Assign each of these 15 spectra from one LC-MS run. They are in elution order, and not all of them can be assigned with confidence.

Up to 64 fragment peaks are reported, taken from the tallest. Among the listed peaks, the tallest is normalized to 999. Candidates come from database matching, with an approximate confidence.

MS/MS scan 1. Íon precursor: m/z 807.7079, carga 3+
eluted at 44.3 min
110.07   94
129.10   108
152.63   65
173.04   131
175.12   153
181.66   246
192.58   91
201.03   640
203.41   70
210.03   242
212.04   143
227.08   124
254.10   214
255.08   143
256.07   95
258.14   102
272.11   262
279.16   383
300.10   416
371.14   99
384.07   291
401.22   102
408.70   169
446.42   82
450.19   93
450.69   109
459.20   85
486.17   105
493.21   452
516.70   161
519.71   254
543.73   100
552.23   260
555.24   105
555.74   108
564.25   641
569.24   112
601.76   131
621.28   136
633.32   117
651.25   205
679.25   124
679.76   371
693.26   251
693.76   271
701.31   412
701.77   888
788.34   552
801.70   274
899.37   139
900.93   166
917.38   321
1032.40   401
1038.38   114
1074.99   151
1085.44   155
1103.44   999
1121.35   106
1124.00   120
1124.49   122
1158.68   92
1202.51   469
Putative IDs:
- RDHPDEAC[+57.0215]GVLAGPEGSDRPER selected as M+1 [0.90]
Modified residues: carbamidomethylation on C8 | Bonds covered: 8 of 21
Ions assigned: imm(H) 110.07, y1 175.12, y4^2+ 279.16, y3 401.22, y7^2+ 408.70, b9^2+ 519.71, b10^2+ 569.24, b5 621.28, y12-H2O^2+ 633.32, p-NH3^3+ 801.70, y20^2+ 1074.99, y21-NH3^2+ 1124.00

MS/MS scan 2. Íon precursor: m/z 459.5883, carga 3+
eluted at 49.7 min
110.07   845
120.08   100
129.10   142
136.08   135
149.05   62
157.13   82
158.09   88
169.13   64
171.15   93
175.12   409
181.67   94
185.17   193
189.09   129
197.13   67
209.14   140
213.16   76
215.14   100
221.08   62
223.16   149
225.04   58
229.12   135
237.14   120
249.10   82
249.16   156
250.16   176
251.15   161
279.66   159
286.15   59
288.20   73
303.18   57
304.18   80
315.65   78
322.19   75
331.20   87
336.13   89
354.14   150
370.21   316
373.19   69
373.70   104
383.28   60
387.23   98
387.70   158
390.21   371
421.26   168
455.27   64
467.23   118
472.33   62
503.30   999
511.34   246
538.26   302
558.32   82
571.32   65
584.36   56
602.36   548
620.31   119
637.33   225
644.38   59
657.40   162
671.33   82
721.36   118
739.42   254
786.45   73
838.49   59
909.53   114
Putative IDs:
- SEHLAVHVLSQR selected as M+1 [0.99]
Modified residues: none | Bonds covered: 10 of 11
Ions assigned: imm(H) 110.07, y1-NH3 158.09, y1 175.12, int. VL-CO 185.17, a2 189.09, int. VH-CO 209.14, int. VL 213.16, int. HL-CO 223.16, int. VH 237.14, int. HL 251.15, y2-NH3 286.15, y2 303.18, int. HLA 322.19, b3-H2O 336.13, b3 354.14, y6^2+ 370.21, y3-NH3 373.19, y10^3+ 387.23, b7^2+ 387.70, y3 390.21, int. HLAV 421.26, y8^2+ 455.27, b4 467.23, y4 503.30, b5 538.26, y5-H2O 584.36, y5 602.36, b6 637.33, y6 739.42, y7 838.49, y8 909.53

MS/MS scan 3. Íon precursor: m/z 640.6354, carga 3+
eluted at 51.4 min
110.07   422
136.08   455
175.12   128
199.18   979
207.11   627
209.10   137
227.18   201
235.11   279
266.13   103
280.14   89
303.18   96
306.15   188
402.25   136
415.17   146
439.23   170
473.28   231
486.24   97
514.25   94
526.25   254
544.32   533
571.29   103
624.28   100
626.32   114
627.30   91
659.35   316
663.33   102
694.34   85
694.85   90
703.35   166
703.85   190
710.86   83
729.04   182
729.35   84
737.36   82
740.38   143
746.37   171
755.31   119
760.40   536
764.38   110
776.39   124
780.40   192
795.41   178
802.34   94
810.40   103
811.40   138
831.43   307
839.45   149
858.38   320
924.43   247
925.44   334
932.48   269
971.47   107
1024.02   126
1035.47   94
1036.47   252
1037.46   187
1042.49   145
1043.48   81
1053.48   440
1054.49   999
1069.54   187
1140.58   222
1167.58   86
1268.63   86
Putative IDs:
- HEEGSYVPSGPPGPPEQR [0.55]
Ions assigned: imm(H) 110.07, imm(Y) 136.08, y1 175.12, y2 303.18, y8^2+ 439.23, y5 626.32, y7 780.40, b7 802.34

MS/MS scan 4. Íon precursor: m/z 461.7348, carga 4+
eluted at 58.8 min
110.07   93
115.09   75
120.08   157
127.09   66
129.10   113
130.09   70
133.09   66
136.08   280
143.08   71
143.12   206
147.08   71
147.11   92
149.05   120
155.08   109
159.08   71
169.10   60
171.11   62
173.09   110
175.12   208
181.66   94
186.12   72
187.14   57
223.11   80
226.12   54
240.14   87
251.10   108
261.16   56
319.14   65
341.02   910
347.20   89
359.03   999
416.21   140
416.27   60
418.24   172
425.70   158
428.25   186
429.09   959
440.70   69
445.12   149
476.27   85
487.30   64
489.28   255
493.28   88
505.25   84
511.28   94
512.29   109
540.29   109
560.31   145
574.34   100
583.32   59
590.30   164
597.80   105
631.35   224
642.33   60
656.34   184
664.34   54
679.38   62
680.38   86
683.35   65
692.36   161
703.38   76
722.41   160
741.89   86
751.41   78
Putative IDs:
- SSDAVTLRPDHSLGMTR selected as M+1 [0.65]
Ions assigned: imm(H) 110.07, a2 147.08, y1 175.12, b11^2+ 590.30, y6 664.34, y12-H2O^2+ 683.35, y12^2+ 692.36, y13^2+ 741.89

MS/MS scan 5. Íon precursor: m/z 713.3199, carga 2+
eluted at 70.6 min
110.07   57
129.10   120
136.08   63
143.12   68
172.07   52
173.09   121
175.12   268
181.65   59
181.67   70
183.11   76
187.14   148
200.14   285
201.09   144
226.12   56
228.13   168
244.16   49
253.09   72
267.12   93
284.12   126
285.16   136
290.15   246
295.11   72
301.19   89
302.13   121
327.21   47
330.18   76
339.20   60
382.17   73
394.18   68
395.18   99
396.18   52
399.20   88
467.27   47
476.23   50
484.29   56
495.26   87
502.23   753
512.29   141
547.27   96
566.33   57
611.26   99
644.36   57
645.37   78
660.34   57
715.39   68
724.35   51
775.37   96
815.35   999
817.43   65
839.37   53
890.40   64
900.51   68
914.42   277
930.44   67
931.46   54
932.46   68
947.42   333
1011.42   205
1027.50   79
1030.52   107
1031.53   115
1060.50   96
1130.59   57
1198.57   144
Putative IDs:
- AETLGDDIAW[+31.9898]M[+15.9949]R [0.40]
Ions assigned: a2 173.09, y1 175.12, b2 201.09, b3-H2O 284.12, b3 302.13, y3-CH4SO 476.23, y4-CH4SO 547.27, y4 611.26, y5-CH4SO 660.34, y5 724.35, y6-CH4SO 775.37, y6 839.37, y7-CH4SO 890.40, y8-CH4SO 947.42, y8 1011.42, y9-CH4SO 1060.50

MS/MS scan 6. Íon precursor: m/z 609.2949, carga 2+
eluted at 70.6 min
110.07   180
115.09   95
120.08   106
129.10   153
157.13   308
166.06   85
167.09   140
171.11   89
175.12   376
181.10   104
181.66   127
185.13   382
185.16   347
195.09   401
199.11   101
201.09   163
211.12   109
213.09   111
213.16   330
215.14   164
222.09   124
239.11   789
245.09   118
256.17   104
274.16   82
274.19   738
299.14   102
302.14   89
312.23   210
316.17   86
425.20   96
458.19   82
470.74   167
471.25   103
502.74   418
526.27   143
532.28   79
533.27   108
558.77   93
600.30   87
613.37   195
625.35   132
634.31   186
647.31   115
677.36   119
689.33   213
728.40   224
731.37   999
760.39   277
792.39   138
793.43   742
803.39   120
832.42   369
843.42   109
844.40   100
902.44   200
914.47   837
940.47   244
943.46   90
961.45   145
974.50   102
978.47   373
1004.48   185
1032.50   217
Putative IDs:
- THWDM[+15.9949]LLER selected as M+1 [0.99]
Modified residues: oxidation on M5 | Bonds covered: 4 of 8
Ions assigned: imm(H) 110.07, y1 175.12, a2 211.12, b2 239.11, b3 425.20, y5-CH4SO 613.37, y5 677.36, y6-CH4SO 728.40, y6 792.39, y7-CH4SO 914.47, y7-NH3 961.45, y7 978.47

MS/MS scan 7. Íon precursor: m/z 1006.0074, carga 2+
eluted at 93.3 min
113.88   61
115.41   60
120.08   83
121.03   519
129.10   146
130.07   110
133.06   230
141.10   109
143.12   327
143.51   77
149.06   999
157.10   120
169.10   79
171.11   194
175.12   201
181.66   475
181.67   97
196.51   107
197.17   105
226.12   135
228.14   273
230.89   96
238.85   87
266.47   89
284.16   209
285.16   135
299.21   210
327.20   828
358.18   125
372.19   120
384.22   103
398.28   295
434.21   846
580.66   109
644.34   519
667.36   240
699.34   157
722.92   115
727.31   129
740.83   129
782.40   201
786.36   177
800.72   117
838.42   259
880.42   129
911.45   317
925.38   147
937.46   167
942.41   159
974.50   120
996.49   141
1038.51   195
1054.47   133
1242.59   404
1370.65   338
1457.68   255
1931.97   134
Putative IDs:
- AVVGVQSGAGFAEGHPLPAGW[+3.9949] [0.35]
Ions assigned: imm(F) 120.08, a2 143.12, b2 171.11, int. PAG 226.12, int. GVQ 285.16, a4 299.21, b4 327.20, int. GVQS 372.19, int. VGVQ 384.22, y4 434.21, y6 644.34, y8 838.42, y10 1038.51, y12 1242.59, y14 1370.65, y15 1457.68

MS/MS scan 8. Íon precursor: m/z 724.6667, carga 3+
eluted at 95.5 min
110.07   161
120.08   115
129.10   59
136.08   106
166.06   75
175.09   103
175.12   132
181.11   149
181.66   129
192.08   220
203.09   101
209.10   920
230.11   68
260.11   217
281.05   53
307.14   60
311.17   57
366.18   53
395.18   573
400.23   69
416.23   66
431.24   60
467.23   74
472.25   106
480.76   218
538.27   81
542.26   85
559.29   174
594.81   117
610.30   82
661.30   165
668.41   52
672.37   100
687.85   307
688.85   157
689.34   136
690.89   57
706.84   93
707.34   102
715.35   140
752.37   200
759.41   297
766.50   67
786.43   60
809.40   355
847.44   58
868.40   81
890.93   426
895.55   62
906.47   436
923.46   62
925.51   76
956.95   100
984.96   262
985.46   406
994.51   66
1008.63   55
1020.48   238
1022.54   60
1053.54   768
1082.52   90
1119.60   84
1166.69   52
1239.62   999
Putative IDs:
- MAGMYNEWLDEGFARPGAR selected as M+1 [0.99]
Modified residues: none | Bonds covered: 13 of 18
Ions assigned: imm(F) 120.08, imm(Y) 136.08, a2 175.09, y1 175.12, b2 203.09, b3 260.11, y4 400.23, y8^2+ 416.23, y9^2+ 480.76, y10^2+ 538.27, y11^2+ 594.81, y12^2+ 687.85, y13^2+ 752.37, y14^2+ 809.40, y15^2+ 890.93, y17^2+ 984.96, y17^2+ M+1 985.46, y18^2+ 1020.48

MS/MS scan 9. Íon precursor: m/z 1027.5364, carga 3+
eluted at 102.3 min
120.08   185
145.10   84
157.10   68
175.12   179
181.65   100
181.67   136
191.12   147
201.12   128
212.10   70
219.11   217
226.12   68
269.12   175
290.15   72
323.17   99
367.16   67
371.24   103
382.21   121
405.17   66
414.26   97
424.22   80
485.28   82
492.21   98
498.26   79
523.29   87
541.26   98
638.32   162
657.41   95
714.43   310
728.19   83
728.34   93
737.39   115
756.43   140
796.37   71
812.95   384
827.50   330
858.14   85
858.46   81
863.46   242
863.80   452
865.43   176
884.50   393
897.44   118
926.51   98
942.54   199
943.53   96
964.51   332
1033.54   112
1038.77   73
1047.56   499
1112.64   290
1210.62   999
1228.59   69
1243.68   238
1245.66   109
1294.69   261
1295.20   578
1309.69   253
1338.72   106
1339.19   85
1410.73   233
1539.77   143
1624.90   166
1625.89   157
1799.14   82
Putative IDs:
- FAADSPPQTVDVGAVPNGLMGLDIGPGSIKR selected as M+1 [0.90]
Modified residues: none | Bonds covered: 14 of 30
Ions assigned: imm(F) 120.08, y1 175.12, a2 191.12, int. GPG 212.10, b2 219.11, int. PNG 269.12, b3 290.15, int. PPQ 323.17, int. AVPN 382.21, b4 405.17, y8^2+ 414.26, b5 492.21, int. PPQTV 523.29, int. PQTVD 541.26, int. PPQTVD 638.32, y6 657.41, y7 714.43, b8-H2O 796.37, y16^2+ 812.95, y8 827.50, y19^2+ 926.51, y9 942.54, y21^2+ 1033.54, y11 1112.64, b12 1228.59, y12 1243.68, y26^2+ 1294.69, y26^2+ M+1 1295.20, y16 1624.90

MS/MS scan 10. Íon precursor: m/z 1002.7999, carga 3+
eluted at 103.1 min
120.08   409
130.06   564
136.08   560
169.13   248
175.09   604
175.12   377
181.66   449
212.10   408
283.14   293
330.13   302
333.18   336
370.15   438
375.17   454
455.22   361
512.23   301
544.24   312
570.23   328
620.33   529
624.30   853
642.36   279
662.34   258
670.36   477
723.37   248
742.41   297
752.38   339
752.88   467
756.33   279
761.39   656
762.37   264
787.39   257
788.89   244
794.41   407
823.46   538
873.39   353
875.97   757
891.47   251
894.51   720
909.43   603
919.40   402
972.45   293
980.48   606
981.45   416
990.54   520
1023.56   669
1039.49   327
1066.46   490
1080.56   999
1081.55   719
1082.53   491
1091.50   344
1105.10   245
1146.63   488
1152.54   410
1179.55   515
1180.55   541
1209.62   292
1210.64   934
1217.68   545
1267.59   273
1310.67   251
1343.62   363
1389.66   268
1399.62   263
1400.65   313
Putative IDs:
- YFVDQHEFLYGPLEDATADAVYQDAK selected as M+1 [0.90]
Modified residues: none | Bonds covered: 12 of 25
Ions assigned: imm(F) 120.08, imm(Y) 136.08, a2 283.14, y3 333.18, y8^2+ 455.22, y5 624.30, y6 723.37, y7 794.41, y8 909.43, b7 919.40, y9 980.48, b8 1066.46, y11 1152.54, b9 1179.55, b9 M+1 1180.55, y12 1267.59, b11 1399.62

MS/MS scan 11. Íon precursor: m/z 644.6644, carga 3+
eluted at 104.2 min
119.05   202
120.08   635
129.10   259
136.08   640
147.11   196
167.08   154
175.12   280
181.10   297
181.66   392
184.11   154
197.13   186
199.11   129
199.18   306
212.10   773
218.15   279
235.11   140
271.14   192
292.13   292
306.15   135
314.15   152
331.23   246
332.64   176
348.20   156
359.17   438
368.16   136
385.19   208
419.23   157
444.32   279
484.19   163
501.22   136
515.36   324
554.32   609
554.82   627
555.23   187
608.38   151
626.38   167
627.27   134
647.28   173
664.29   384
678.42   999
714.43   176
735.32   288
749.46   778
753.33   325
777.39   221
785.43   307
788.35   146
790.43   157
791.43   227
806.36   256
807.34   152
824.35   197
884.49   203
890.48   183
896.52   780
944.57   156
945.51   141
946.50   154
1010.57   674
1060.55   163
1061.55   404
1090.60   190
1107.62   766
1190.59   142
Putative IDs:
- YQGTMTAAPNFAYALLAK selected as M+1 [0.99]
Modified residues: none | Bonds covered: 12 of 17
Ions assigned: imm(F) 120.08, y1-H2O 129.10, imm(Y) 136.08, y1 147.11, int. PN-CO 184.11, int. PN 212.10, y2 218.15, int. AY 235.11, b2 292.13, int. AYA 306.15, y3 331.23, int. PNF 359.17, y4 444.32, y5 515.36, y10^2+ 554.32, y10^2+ M+1 554.82, y6 678.42, b7-H2O 735.32, y7 749.46, b7 753.33, b8-NH3 807.34, b8 824.35, y8 896.52, y9 1010.57, y10-NH3 1090.60, y10 1107.62

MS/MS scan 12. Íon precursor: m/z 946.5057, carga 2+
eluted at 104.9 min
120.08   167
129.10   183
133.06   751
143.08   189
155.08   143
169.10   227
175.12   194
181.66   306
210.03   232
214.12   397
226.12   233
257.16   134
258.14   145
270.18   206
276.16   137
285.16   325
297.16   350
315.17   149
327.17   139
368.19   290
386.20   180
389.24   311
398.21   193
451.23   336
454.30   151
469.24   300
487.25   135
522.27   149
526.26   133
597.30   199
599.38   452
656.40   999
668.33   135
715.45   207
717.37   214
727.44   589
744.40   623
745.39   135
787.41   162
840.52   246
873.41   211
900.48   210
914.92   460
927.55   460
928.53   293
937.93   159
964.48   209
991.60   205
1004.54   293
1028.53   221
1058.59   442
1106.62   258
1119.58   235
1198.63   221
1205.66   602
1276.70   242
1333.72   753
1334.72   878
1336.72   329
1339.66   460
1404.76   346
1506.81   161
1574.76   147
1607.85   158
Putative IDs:
- AAAATTAGAFMSLAGPIIEK selected as M+1 [0.99]
Modified residues: none | Bonds covered: 16 of 19
Ions assigned: imm(F) 120.08, y1-H2O 129.10, b2 143.08, int. GP 155.08, b3 214.12, int. AGP 226.12, a4 257.16, y2-H2O 258.14, y2 276.16, b4 285.16, b5-H2O 368.19, b5 386.20, y3 389.24, b6-H2O 469.24, b6 487.25, b8-H2O 597.30, y5 599.38, y6 656.40, b9-H2O 668.33, y7 727.44, y15-H2O^2+ 744.40, y8 840.52, y9 927.55, y10 1058.59, y11 1205.66, y12 1276.70, y13 1333.72, y13 M+1 1334.72, y14 1404.76

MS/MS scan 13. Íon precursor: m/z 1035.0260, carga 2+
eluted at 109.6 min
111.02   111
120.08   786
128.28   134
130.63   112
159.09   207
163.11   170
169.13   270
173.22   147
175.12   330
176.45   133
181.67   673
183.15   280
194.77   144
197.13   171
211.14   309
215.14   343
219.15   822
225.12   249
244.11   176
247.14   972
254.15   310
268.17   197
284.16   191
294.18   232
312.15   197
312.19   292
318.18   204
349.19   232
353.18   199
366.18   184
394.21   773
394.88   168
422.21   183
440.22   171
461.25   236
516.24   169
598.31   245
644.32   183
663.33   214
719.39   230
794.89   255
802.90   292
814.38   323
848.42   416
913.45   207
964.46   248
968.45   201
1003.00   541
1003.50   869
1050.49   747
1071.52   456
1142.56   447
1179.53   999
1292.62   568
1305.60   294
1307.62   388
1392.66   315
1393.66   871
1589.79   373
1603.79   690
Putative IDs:
- FVFAPLTIESDEMATAVAR selected as M+1 [0.99]
Modified residues: none | Bonds covered: 10 of 18
Ions assigned: imm(F) 120.08, y1 175.12, a2 219.15, b2 247.14, int. PLT-H2O 294.18, int. PLT 312.19, b3 394.21, y7 719.39, y8 848.42, y10 1050.49, y11 1179.53, y12 1292.62, y13 1393.66, y15 1603.79

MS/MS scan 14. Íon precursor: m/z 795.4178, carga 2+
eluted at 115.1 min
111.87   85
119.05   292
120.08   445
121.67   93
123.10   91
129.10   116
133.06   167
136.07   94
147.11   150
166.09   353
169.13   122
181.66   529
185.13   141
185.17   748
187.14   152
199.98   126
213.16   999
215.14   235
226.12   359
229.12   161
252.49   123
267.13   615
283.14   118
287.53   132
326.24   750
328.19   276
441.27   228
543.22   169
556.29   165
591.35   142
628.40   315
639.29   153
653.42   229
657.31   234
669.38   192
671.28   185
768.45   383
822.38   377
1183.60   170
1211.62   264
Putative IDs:
- VLLVDLDPQGC[+57.0215]LTF [0.90]
Modified residues: carbamidomethylation on C11 | Mass error: +2.5 ppm | Bonds covered: 6 of 13 | Termini: one end was not made by the enzyme
Ions assigned: imm(F) 120.08, y1 166.09, a2 185.17, int. LT-CO 187.14, b2 213.16, int. LT 215.14, int. PQ 226.12, int. DL 229.12, y2 267.13, int. PQG 283.14, b3 326.24, int. LVD 328.19, int. LLVD 441.27, b6 653.42, b7 768.45, y7 822.38

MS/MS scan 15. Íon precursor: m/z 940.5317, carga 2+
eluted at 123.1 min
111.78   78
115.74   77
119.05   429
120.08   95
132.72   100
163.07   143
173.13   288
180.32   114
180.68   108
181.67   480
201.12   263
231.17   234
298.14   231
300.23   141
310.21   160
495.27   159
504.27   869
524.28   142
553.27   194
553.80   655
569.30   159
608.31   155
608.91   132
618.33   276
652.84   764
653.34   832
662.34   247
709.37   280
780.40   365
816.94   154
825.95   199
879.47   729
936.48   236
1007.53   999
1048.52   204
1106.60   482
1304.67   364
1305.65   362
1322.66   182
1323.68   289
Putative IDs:
- SALGHSVGAVGAVESILTVL [0.99]
Modified residues: none | Mass error: +3.9 ppm | Bonds covered: 10 of 19 | Termini: one end was not made by the enzyme
Ions assigned: int. SI-CO 173.13, int. SI 201.12, y2 231.17, b12-H2O^2+ 495.27, b12^2+ 504.27, b6 553.27, b13^2+ 553.80, b14^2+ 618.33, b15-H2O^2+ 652.84, b15-H2O^2+ M+1 653.34, b8 709.37, b9 780.40, b10 879.47, b11 936.48, b12 1007.53, b13 1106.60, b15-H2O 1304.67, b15 1322.66

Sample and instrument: The sample under study is from Mycobacterium tuberculosis H37Rv. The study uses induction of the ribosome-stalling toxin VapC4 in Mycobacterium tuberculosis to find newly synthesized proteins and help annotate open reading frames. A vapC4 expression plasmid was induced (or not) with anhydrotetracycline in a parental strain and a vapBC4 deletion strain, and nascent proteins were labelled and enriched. The digestion used trypsin. Instrument of acquisition: Orbitrap Eclipse.